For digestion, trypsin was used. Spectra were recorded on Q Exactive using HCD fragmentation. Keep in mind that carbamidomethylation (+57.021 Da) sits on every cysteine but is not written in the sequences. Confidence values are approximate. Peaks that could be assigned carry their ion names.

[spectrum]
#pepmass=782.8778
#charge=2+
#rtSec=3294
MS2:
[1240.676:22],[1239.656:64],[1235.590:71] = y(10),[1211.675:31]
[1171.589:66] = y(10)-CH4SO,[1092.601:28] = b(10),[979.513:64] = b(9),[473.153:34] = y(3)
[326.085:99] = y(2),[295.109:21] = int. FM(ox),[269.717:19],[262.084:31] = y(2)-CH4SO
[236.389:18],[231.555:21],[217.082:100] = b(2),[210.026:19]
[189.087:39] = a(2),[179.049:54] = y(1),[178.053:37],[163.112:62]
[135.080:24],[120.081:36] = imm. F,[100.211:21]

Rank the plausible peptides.
SELPGRPLELFM(ox)C (prob. 0.99)

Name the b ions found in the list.
b2, b9 and b10.

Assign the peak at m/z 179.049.
m/z 179.049 represents y(1), namely the last residue (C), charge 1+.

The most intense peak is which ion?
The m/z 217.082 peak is b(2), meaning the first 2 residues (SE), charge 1+.

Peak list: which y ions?
y1, y2, y3 and y10.